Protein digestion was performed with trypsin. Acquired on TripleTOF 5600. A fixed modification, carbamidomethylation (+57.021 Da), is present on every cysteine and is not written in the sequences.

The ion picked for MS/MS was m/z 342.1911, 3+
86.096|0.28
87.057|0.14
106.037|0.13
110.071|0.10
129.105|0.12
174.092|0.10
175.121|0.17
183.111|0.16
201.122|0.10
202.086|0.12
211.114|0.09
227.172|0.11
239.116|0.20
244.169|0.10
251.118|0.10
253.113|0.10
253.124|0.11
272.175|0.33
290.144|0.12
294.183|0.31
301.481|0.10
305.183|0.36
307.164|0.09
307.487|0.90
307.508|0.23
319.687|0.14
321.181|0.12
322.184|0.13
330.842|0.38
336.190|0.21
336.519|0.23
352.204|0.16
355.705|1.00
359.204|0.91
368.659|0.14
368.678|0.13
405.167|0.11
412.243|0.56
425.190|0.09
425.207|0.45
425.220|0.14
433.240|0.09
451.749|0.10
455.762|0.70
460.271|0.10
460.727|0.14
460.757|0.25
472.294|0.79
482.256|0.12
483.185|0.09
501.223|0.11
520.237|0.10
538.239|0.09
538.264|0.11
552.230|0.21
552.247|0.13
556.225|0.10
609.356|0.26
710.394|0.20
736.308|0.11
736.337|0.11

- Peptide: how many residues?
  9 residues in total.

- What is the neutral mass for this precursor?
  Computed: 1023.551 Da. Method: (m/z − 1.00728) × 3.

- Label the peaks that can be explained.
  - y6(2+), 355.705
- y3, 359.204
- y4, 472.294
- y8(2+), 455.762
- y7(2+), 412.243
- y5(2+), 305.183
- y2, 272.175
- imm L/I, 86.096
- y5, 609.356
- p-NH3(3+), 336.519
- p-H2O(3+), 336.190
- int(TH), 239.116
- y6, 710.394
- y1, 175.121
- int(LTH), 352.204
- a1, 87.057
- b7-NH3(2+), 368.678
- b2, 202.086
- a2, 174.092
- imm H, 110.071

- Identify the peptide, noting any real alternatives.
  1. NSLTHISPR: confident, 99%